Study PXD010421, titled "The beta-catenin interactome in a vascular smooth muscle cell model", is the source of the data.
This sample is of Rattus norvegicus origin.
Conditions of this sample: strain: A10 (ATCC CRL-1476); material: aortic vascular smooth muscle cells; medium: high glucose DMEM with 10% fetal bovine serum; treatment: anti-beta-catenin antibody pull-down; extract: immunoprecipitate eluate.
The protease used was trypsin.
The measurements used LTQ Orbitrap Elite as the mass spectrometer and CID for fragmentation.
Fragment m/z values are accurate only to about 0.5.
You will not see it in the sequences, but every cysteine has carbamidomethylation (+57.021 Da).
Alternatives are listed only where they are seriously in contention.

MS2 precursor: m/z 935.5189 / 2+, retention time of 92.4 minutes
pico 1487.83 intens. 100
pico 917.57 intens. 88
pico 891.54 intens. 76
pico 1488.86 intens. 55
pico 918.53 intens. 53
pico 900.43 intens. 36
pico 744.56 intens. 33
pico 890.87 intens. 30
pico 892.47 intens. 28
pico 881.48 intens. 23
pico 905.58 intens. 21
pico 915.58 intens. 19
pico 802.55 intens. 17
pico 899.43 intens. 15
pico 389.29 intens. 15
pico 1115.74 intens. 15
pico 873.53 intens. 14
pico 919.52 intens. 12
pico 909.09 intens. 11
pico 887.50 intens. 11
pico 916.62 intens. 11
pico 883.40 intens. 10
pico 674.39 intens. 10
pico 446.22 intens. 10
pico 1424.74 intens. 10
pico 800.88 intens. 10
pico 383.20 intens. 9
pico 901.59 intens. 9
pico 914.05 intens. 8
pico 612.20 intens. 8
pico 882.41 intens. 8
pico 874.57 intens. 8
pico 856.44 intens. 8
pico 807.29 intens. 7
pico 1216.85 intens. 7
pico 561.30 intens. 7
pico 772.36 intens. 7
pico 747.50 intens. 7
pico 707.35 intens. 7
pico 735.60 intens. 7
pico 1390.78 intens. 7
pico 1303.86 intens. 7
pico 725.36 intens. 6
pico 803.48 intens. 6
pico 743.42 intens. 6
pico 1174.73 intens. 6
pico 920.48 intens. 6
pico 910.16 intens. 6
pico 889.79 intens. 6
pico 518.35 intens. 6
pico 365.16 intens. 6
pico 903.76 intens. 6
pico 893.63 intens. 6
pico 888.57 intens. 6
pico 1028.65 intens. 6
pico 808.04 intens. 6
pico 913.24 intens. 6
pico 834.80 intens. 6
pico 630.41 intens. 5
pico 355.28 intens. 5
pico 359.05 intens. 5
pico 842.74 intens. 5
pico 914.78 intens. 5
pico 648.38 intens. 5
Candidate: APTLPSSTSILQLDGLTR [99%]
Elemental formula: C81H140N22O28; Calculated monoisotopic mass: 1869.0207 Da; Precursor mass error: +1.3 ppm; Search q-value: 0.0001; Precursor neutral mass: 1869.023 Da; Order not shown by the fragments: P2-T3, L16-R18
Labelled peaks: 389.29 [y(3)]; 446.22 [y(4)]; 561.30 [y(5)]; 674.39 [y(6)]; 802.55 [y(7)]; 915.58 [y(8)]; 1028.65 [y(9)]; 1115.74 [y(10)]; 1216.85 [y(11)]; 1303.86 [y(12)]; 1390.78 [y(13)]; 1487.83 [y(14)]; 744.56 [y(14)++]; 800.88 [y(15)++]; 900.43 [y(17)++]; 383.20 [b(4)]; 1424.74 [b(14)]; 365.16 [b(4)-H2O]; 355.28 [a(4)]; 803.48 [y(7) isotope]; 916.62 [y(8) isotope]; 1488.86 [y(14) isotope]